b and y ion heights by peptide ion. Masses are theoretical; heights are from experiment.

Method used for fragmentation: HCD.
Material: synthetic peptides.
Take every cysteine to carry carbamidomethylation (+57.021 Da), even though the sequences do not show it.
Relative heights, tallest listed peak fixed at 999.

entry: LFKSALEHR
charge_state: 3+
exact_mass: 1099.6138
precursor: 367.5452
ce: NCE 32
idx	mz	Abundance	ion
1	712.374	999	y6
2	312.178	559	y2
3	175.119	439	y1
4	441.220	286	y3
5	625.342	258	y5
6	554.305	198	y4
7	420.738	124	y7 2+
8	313.174	91	y5 2+
9	156.593	53	y2 2+
10	277.656	44	y4 2+
11	356.690	36	y6 2+
12	840.469	32	y7
13	547.324	32	b5
14	494.272	23	y8 2+
15	261.160	21	b2
16	476.287	14	b4
17	660.408	5	b6
18	389.255	4	b3

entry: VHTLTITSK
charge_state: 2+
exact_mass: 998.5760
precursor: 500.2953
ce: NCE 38
idx	mz	Abundance	ion
1	237.135	999	b2
2	335.193	510	y3
3	234.145	439	y2
4	147.113	370	y1
5	763.456	322	y7
6	549.324	194	y5
7	338.182	160	b3
8	662.408	156	y6
9	450.761	145	y8 2+
10	448.277	145	y4
11	451.266	98	b4
12	552.314	58	b5
13	665.398	14	b6

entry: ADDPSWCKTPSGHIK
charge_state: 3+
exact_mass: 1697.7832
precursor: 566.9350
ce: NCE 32
idx	mz	Abundance	ion
1	699.353	999	y12 2+
2	187.071	546	b2
3	638.362	472	y6
4	260.197	225	y2
5	147.113	212	y1
6	756.867	186	y13 2+
7	302.098	178	b3
8	650.827	149	y11 2+
9	739.410	140	y7
10	814.380	121	y14 2+
11	319.685	116	y6 2+
12	607.311	111	y10 2+
13	867.505	106	y8
14	1027.535	96	y9
15	454.277	89	y4
16	514.271	70	y9 2+
17	541.309	64	y5

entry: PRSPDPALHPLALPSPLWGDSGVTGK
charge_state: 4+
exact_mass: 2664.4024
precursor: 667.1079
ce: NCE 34
idx	mz	Abundance	ion
1	683.385	999	b13 2+
2	626.844	705	b12 2+
3	720.352	697	y8
4	775.428	501	b15 2+
5	906.432	485	y9
6	553.273	389	b5
7	305.182	305	y3
8	721.363	244	b7
9	548.304	222	y6
10	880.496	215	b17 2+
11	591.325	191	b11 2+
12	486.257	188	b9 2+
13	971.506	157	b9
14	663.331	145	y7
15	558.788	132	y11 2+
16	204.134	115	y2
17	834.447	108	b8
18	453.719	83	y9 2+
19	461.272	81	y5
20	1019.516	74	y10
21	1365.764	56	b13
22	147.113	51	y1
23	534.783	45	b10 2+
24	404.250	40	y4
25	731.912	36	b14 2+
26	649.360	34	b18 3+
27	823.954	34	b16 2+
28	1116.568	31	y11
29	254.161	29	b2
30	418.231	20	b12 3+
31	1252.680	11	b12
32	488.277	11	b14 3+
33	417.727	11	b8 2+
34	341.193	10	b3
35	668.367	9	b19 3+
36	517.288	9	b15 3+
37	1181.643	8	b11
38	650.830	8	y13 2+
39	1203.600	7	y12
40	277.140	7	b5 2+
41	455.926	7	b13 3+
42	361.185	7	b7 2+
43	587.333	6	b17 3+

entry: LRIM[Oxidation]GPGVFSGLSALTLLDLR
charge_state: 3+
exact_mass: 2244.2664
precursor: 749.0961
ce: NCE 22
idx	mz	Abundance	ion
1	730.446	999	y6
2	758.421	703	b15 2+
3	843.530	682	y7
4	622.845	616	b12 2+
5	701.879	613	b14 2+
6	1001.599	608	y9
7	516.314	554	y4
8	629.398	457	y5
9	666.361	451	b13 2+
10	914.567	415	y8
11	808.945	370	b16 2+
12	403.230	356	y3
13	566.303	306	b11 2+
14	288.203	209	y2
15	922.029	200	b18 2+
16	865.487	197	b17 2+
17	840.476	146	b8
18	1131.598	123	b11
19	537.792	121	b10 2+
20	979.543	112	b19 2+
21	1171.704	97	y11
22	987.544	92	b9
23	175.119	83	y1
24	420.742	80	b8 2+
25	629.872	62	y12 2+
26	703.406	62	y13 2+
27	988.548	61	y19 2+
28	1244.682	61	b12
29	494.276	61	b9 2+
30	501.303	56	y9 2+
31	1114.683	55	y10
32	1074.576	54	b10
33	1258.737	52	y12
34	1036.085	40	b20 2+
35	530.312	40	b4
36	741.408	32	b7
37	1402.751	31	b14
38	270.192	27	b2

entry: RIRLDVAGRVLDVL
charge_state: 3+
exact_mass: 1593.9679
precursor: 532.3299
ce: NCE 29
idx	mz	Abundance	ion
1	327.706	999	b5 2+
2	941.578	234	y9
3	132.102	131	y1
4	842.509	44	y8
5	682.910	42	b12 2+
6	377.240	38	b6 2+
7	213.650	28	b3 2+
8	732.444	22	b13 2+
9	231.170	22	y2
10	771.472	18	y7
11	412.759	15	b7 2+
12	719.941	13	y13 2+
13	270.192	13	b2
14	1169.689	8	y11
15	625.396	7	b11 2+
16	441.269	7	b8 2+